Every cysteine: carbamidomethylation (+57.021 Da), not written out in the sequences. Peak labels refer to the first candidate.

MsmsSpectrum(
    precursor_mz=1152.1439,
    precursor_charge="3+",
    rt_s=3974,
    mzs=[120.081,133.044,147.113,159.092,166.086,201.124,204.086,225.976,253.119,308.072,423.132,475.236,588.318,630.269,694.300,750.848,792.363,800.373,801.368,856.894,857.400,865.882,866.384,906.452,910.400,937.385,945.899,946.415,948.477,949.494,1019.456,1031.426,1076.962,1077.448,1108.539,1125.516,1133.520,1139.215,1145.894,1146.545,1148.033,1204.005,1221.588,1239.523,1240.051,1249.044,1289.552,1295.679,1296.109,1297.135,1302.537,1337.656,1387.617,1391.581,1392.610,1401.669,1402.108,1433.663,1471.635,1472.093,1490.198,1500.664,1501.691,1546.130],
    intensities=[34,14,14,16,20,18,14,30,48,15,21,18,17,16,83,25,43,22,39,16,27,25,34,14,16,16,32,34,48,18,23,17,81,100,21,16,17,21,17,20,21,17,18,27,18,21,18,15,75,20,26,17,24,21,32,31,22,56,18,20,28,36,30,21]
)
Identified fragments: y1 +F (166.086), y2 +S (253.119), y9 (1031.426), y12 +PSS (1302.537), b7 (910.400), b9 +NT (1125.516), b11 +FD (1387.617), b11²⁺ (694.300), b12 +I (1500.664), b12²⁺ (750.848), b13²⁺ +T (801.368), b14²⁺ +E (865.882), b15²⁺ +C (945.899), b16²⁺ +F (1019.456), b17²⁺ +D (1076.962), b24²⁺ (1391.581), b13-H2O²⁺ (792.363), b14-H2O²⁺ (856.894), b15-NH3²⁺ (937.385), b20-NH3²⁺ (1204.005), b21-NH3²⁺ (1239.523), b22-H2O²⁺ (1289.552), internal LS (201.124), internal CM[Oxidation] (308.072), internal CFD (423.132), immonium F (120.081), immonium C(cam) (133.044), b14-H2O²⁺ isotope (857.400), b14²⁺ isotope (866.384)
What it could be:
1) YEEHTIHNTFDITECFDPSSATGECM[Oxidation]LSF (confidence 0.90)
Theoretical neutral mass: 3453.4112 Da
Matched intensity: 48%
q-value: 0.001
Stretches of unproven order: Y1-H7, N8-T9, F10-D11, P18-S20, A21-E24, C25-L27

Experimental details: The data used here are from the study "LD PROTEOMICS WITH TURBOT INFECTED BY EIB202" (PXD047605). The origin of the sample is Scophthalmus maximus. Enzyme: trypsin. Instrument: Q Exactive HF (fragmentation by HCD).